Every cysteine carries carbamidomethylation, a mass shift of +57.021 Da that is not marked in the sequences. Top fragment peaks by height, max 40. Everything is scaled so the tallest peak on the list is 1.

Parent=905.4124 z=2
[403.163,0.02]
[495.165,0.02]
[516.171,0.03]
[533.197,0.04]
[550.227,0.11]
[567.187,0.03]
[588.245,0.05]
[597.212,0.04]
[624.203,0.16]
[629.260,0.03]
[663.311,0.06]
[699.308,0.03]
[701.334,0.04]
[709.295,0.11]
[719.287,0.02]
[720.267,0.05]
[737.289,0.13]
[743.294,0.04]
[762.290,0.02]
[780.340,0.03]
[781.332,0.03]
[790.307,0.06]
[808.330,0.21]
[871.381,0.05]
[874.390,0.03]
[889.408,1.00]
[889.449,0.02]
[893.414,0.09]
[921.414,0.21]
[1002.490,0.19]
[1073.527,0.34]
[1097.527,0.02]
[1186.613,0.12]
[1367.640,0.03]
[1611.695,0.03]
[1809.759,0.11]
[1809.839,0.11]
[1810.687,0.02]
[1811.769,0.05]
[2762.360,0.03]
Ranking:
1. GYNCEIAIPELCENK (99%)
Calculated mass: 1808.8073 Da; Mass error: +1.6 ppm; Explained intensity: 77%; Bonds covered: 7 of 14; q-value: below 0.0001
Matched peaks: internal CEI at 403.163; b(4) at 495.165; y(4)-17 at 533.197; y(4) at 550.227; internal YNCE at 567.187; b(5) at 624.203; internal PELCE at 629.260; y(5) at 663.311; a(6) at 709.295; b(6)-18 at 719.287; b(6)-17 at 720.267; b(6) at 737.289; b(7) at 808.330; y(7) at 889.408; a(8) at 893.414; b(8) at 921.414; y(8) at 1002.490; y(9) at 1073.527; y(10) at 1186.613

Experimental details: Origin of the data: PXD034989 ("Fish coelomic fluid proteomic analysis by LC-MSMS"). The proteins underwent trypsin digestion. Data acquired on timsTOF Pro.